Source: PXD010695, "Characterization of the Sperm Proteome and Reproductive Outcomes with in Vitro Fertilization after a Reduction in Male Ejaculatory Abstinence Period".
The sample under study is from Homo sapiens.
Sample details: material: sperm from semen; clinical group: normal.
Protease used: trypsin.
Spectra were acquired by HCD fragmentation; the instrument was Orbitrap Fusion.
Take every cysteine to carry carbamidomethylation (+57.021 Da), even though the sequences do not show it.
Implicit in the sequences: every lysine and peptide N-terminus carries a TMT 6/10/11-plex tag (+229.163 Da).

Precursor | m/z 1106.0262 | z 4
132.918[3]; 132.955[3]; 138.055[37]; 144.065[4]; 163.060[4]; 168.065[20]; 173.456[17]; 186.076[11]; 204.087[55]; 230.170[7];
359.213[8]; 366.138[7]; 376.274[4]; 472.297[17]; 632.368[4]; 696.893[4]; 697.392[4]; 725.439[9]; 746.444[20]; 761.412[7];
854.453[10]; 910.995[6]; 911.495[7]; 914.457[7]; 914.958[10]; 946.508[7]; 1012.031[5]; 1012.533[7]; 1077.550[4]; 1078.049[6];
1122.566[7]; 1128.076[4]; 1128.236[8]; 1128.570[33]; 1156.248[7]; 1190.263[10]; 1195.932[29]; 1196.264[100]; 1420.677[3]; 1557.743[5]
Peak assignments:
| m/z | ion |
|---|---|
| 376.274 | y1 +K |
| 746.444 | y4 +PCL |
| 632.368 | y6^2 +CK |
| 696.893 | y7^2 +E |
| 761.412 | y8^2 +E |
| 854.453 | y9^2 +W |
| 910.995 | y10^2 +L |
| 946.508 | y11^2 +A |
| 1012.031 | y12^2 +M |
| 1077.550 | y13^2 +M |
| 1128.076 | y14^2 +T |
| 359.213 | b1 +E |
| 472.297 | b2 +L |
| 725.439 | b5 +PGV |
| 138.055 | HexNAc fragment oxonium |
| 144.065 | HexNAc fragment oxonium |
| 168.065 | HexNAc-2H2O oxonium |
| 186.076 | HexNAc-H2O oxonium |
| 204.087 | HexNAc oxonium |
| 366.138 | HexHexNAc oxonium |
| 1128.236 | Y0^3 |
| 1195.932 | Y1^3 |
| 230.170 | tag ion |
| 697.392 | y7^2 isotope |
| 911.495 | y10^2 isotope |
| 1012.533 | y12^2 isotope |
| 1078.049 | y13^2 isotope |
| 1196.264 | Y1^3 isotope |
Assignment: ELPGVCNETMMALWEECKPCLK plus an N-glycan near 1038 Da; its composition is open
P(correct): 90%
Competing matches: none in contention
Measured neutral mass: 4420.076 Da